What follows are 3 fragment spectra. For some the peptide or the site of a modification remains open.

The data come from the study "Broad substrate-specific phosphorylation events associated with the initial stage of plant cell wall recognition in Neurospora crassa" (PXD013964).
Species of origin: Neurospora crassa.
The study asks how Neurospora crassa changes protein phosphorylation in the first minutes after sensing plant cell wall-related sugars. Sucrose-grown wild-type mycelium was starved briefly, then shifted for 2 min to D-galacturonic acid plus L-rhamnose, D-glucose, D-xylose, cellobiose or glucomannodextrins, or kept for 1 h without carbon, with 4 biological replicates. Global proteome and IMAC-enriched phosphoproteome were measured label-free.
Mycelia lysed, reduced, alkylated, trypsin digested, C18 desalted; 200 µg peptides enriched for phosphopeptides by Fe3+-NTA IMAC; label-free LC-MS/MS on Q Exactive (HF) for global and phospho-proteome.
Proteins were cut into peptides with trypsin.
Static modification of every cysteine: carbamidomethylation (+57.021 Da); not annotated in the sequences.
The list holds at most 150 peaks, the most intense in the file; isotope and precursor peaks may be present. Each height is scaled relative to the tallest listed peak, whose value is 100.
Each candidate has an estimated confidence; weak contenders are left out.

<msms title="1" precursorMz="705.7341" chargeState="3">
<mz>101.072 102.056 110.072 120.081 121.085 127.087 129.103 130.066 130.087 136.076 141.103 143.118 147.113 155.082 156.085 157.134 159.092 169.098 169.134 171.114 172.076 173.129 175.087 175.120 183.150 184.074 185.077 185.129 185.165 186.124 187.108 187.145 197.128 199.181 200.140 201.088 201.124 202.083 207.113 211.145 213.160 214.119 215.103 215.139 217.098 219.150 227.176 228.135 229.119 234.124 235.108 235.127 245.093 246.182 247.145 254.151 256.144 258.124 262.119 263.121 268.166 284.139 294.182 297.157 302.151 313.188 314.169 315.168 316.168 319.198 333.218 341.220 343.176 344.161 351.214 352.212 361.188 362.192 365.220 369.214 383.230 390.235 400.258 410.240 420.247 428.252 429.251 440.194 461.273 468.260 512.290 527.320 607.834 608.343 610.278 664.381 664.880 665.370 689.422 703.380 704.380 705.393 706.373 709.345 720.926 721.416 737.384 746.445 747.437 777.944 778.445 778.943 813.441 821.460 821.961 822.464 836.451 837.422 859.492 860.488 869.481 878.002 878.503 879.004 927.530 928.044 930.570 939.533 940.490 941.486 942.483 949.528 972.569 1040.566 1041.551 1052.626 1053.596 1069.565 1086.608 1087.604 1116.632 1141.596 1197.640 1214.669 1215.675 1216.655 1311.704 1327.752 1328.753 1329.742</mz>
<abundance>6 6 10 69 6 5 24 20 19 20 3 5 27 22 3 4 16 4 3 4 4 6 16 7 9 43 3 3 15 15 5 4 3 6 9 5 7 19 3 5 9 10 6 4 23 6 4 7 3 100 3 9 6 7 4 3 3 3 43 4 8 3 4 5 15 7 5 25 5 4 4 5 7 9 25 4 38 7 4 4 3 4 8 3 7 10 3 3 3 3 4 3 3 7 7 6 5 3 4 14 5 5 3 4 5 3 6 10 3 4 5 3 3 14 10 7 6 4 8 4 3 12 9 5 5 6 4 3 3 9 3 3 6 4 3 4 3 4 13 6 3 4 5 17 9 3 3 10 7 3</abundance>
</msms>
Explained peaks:
* 147.113 = y1 +K
* 246.182 = y2 +V
* 333.218 = y3 +S
* 420.247 = y4 +S
* 703.380 = y6 +PW
* 972.569 = y8 +LR
* 1086.608 = y9 +N
* 1214.669 = y10 +Q
* 607.834 = y10^2+
* 1327.752 = y11 +L
* 664.381 = y11^2+
* 720.926 = y12^2+ +L
* 777.944 = y13^2+ +N
* 821.460 = y14^2+ +S
* 878.002 = y15^2+ +L
* 927.530 = y16^2+ +V
* 262.119 = b2 +NF
* 361.188 = b3 +V
* 129.103 = y1-18
* 130.087 = y1-17
* 1197.640 = y10-17
* 869.481 = y15-17^2+
* 245.093 = b2-17
* 343.176 = b3-18
* 344.161 = b3-17
* 234.124 = a2
* 169.098 = SV-18 internal
* 173.129 = LS-28 internal
* 184.074 = SN-18 internal
* 185.165 = VL-28 internal
* 187.108 = SV internal
* 199.181 = LL-28 internal
* 200.140 = NL-28 internal
* 201.124 = LS internal
* 202.083 = SN internal
* 213.160 = VL internal
* 219.150 = FV-28 internal
* 227.176 = LL internal
* 228.135 = NL internal
* 247.145 = FV internal
* 256.144 = PW-28 internal
* 284.139 = PW internal
* 297.157 = LSN-18 internal
* 315.168 = LSN internal
* 341.220 = NLL internal
* 428.252 = LSNL internal
* 101.072 = Q immonium
* 120.081 = F immonium
* 159.092 = W immonium
* 121.085 = F immonium 13C
* 185.077 = SN-18 internal 13C
* 235.127 = a2 13C
* 263.121 = b2 13C
* 316.168 = LSN internal 13C
* 362.192 = b3 13C
* 429.251 = LSNL internal 13C
* 664.880 = y11^2+ 13C
* 704.380 = y6 13C
* 778.445 = y13^2+ 13C
* 778.943 = y13^2+ 13C2
* 821.961 = y14^2+ 13C
* 822.464 = y14^2+ 13C2
* 878.503 = y15^2+ 13C
* 879.004 = y15^2+ 13C2
* 1087.604 = y9 13C
* 1215.675 = y10 13C
* 1328.753 = y11 13C
Assignment: NFVLSNLLQNLRPWSSVK (90%)

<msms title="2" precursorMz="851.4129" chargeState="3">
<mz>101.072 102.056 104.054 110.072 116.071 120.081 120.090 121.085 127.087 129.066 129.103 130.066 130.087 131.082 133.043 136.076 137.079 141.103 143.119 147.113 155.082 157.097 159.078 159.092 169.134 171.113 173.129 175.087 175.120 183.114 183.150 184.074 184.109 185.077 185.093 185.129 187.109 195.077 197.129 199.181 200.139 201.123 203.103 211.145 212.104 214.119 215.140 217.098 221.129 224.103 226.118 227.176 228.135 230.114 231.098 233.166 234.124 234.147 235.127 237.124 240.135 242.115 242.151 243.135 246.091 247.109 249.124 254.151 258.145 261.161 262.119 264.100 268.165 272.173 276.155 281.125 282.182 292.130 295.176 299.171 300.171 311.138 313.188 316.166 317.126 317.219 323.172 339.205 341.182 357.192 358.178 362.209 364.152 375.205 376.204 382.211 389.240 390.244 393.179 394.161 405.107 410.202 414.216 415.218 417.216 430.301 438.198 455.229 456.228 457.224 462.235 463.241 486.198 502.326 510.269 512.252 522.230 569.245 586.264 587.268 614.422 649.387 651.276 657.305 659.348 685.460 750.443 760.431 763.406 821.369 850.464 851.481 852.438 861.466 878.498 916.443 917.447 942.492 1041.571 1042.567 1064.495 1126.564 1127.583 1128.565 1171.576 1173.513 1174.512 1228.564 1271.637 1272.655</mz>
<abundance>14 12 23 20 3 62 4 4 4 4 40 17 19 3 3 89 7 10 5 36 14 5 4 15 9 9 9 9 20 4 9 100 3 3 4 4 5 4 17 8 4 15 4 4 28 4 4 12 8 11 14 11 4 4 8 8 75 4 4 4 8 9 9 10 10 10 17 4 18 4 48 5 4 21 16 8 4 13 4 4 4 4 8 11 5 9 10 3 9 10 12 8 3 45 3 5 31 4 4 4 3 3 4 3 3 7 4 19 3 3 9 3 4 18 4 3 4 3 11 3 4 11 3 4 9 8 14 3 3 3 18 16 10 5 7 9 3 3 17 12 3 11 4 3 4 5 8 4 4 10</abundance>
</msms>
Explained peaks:
* 147.113 = y1 +K
* 276.155 = y2 +E
* 389.240 = y3 +L
* 502.326 = y4 +I
* 649.387 = y5 +F
* 750.443 = y6 +T
* 878.498 = y7 +Q
* 1041.571 = y8 +Y
* 1271.637 = y10 +TE
* 262.119 = b2 +NF
* 375.205 = b3 +L
* 462.235 = b4 +S
* 916.443 = b9
* 129.103 = y1-18
* 130.087 = y1-17
* 258.145 = y2-18
* 130.066 = y2-17^2+
* 861.466 = y7-17
* 357.192 = b3-18
* 358.178 = b3-17
* 234.124 = a2
* 127.087 = PG-28 internal
* 155.082 = PG internal
* 157.097 = SP-28 internal
* 173.129 = LS-28 internal
* 183.114 = LS-18 internal
* 185.093 = SP internal
* 187.109 = SV internal
* 199.181 = IL-28 internal
* 201.123 = LS internal
* 203.103 = TE-28 internal
* 212.104 = QT-18 internal
* 214.119 = VN internal
* 215.140 = LE-28 internal
* 221.129 = TF-28 internal
* 224.103 = SPG-18 internal
* 227.176 = IL internal
* 230.114 = QT internal
* 231.098 = TE internal
* 233.166 = FL-28 internal
* 242.115 = SPG internal
* 243.135 = LE internal
* 246.091 = NM internal
* 249.124 = TF internal
* 261.161 = FL internal
* 292.130 = YQ internal
* 317.126 = NMA internal
* 341.182 = PGSV internal
* 362.209 = TFI internal
* 393.179 = YQT internal
* 394.161 = YTE internal
* 455.229 = PGSVN internal
* 586.264 = PGSVNM internal
* 101.072 = Q immonium
* 102.056 = E immonium
* 104.054 = M immonium
* 120.081 = F immonium
* 136.076 = Y immonium
* 121.085 = F immonium 13C
* 137.079 = Y immonium 13C
* 235.127 = a2 13C
* 390.244 = y3 13C
* 456.228 = PGSVN internal 13C
* 463.241 = b4 13C
* 587.268 = PGSVNM internal 13C
* 917.447 = b9 13C
* 1042.567 = y8 13C
Assignment: NFLSPGSVNMAYTEYQTFILEK (99%)

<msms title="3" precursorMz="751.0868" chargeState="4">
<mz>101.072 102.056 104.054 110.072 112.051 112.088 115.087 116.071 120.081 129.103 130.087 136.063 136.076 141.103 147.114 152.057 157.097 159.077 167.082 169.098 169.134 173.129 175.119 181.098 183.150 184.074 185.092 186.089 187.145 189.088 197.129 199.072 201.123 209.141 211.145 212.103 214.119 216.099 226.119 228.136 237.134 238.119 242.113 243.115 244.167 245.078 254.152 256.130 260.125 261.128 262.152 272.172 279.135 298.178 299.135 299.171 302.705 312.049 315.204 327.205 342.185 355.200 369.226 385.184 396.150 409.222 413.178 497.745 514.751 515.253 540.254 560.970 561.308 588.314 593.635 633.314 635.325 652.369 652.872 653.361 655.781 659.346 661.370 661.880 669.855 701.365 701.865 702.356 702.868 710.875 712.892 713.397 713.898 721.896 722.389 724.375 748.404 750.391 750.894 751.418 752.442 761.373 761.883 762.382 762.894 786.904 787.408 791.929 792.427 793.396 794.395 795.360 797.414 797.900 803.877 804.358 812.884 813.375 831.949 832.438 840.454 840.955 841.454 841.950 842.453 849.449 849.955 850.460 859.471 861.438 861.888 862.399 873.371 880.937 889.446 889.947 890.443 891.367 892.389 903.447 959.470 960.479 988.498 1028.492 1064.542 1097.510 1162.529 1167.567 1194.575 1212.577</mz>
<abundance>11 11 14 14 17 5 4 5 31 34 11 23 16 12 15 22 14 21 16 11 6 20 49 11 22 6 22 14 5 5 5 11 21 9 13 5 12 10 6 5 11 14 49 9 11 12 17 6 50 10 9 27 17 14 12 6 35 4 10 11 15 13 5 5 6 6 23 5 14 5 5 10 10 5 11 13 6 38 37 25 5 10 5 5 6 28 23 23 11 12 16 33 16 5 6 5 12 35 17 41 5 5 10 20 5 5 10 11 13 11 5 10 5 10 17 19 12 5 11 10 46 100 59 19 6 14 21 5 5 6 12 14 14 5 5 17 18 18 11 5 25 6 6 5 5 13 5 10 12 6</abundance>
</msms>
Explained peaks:
* 175.119 = y1 +R
* 262.152 = y2 +S
* 409.222 = y3 +F
* 633.314 = y5 +SH
* 761.373 = y6 +Q
* 959.470 = y8 +PT
* 655.781 = y11^2+ +PSS[+79.9663]
* 1028.492 = y9-98
* 514.751 = y9-98^2+
* 1212.577 = y11-98
* 812.884 = y15-98^2+
* 540.254 = b5-98
* 724.375 = b7-98
* 891.367 = b8-18
* 1162.529 = b11-18
* 797.414 = b16-98^2+
* 889.446 = b18-98^2+
* 102.056 = a1
* 101.072 = Q immonium
* 110.072 = H immonium
* 112.088 = R-17 immonium
* 120.081 = F immonium
* 515.253 = y9-98^2+ 13C
* 960.479 = y8 13C
Assignment: ERGNT[+79.9663]LASIASVPSNNPSS[+79.9663]PTQSHFSR (50%); or ERGNTLAS[+79.9663]IASVPSNNPSS[+79.9663]PTQSHFSR (30%)